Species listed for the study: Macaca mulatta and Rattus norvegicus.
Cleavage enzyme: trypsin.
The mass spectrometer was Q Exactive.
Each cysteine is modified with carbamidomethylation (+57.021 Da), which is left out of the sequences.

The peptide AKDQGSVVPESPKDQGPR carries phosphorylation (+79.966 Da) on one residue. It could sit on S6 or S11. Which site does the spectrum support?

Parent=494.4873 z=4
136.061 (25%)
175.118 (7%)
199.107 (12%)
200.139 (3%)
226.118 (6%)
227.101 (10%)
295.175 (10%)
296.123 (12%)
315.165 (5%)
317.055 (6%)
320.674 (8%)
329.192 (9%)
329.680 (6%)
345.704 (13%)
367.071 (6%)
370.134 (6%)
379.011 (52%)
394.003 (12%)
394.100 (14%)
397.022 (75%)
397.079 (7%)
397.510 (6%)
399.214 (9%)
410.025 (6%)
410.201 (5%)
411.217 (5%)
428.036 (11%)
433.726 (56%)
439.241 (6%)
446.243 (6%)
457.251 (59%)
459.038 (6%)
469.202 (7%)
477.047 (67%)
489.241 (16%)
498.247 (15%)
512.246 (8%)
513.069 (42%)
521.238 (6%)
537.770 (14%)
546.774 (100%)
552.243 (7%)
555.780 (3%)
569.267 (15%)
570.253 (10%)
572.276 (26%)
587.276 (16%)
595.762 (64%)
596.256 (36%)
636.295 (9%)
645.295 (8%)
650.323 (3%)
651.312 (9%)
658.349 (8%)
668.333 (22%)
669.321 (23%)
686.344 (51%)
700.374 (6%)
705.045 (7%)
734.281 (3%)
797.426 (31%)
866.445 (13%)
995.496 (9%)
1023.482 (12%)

The modification is placed on S11, which gives AKDQGSVVPES(+79.97)PKDQGPR. For b6 at 587.276, y10^2 at 595.762 and b7 at 686.344, S11 gives a match and placement on S6 gives none.

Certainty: 0.99
Interpreted peaks: 175.12 is y1; 199.11 is internal-PE-28; 200.14 is b2; 227.10 is internal-PE; 315.17 is b3; 329.19 is y3; 394.10 is internal-PES(+79.97); 397.51 is y10^3; 399.21 is y7^2; 433.73 is y8-98^2; 439.24 is y4-18; 457.25 is y4; 498.25 is y9-98^2; 546.77 is y10-98^2; 569.27 is b6-18; 570.25 is b6-17; 572.28 is y5; 587.28 is b6; 595.76 is y10^2; 636.30 is y11-18^2; 645.30 is y11^2; 658.35 is a7; 668.33 is b7-18; 669.32 is b7-17; 686.34 is b7; 700.37 is y6; 797.43 is y7; 866.45 is y8-98; 995.50 is y9-98